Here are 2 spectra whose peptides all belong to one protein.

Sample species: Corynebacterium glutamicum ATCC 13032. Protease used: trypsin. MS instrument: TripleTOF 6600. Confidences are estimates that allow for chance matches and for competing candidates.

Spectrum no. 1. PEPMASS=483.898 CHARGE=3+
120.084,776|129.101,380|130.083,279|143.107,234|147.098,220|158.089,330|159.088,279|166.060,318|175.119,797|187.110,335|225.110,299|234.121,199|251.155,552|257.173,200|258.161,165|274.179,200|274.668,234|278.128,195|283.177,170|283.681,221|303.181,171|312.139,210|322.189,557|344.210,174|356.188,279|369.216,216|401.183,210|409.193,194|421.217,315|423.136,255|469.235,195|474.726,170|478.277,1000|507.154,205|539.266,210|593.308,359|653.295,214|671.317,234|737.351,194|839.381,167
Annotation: 175.119 y1 +R, 478.277 y4 +GFV, 593.308 y5 +D, 251.155 b2 +IH, 322.189 b3 +A, 671.317 b6 +FSD, 839.381 b8-18
Plausible peptides:
1. IHAFSDDADGFVR	0.99

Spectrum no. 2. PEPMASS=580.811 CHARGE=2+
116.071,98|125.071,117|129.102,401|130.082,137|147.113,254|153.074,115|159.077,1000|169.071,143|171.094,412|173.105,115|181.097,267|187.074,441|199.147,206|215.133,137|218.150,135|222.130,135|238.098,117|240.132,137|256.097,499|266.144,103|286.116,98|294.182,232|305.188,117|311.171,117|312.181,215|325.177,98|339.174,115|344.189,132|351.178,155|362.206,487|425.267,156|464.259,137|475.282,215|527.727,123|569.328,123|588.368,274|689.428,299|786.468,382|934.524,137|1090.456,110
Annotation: 147.113 y1 +K, 218.150 y2 +A, 362.206 y4 +GS, 475.282 y5 +L, 588.368 y6 +L, 689.428 y7 +T, 786.468 y8 +P, 187.074 b2 +DA, 129.102 y1-18, 344.189 y4-18, 256.097 b3-18, 159.077 a2, 569.328 internal PTLLGS
Plausible peptides:
1. DASTPTLLGSAK	0.99

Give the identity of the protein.
Polyketide synthase modules and related proteins (Cgl2871, Q8NLR7).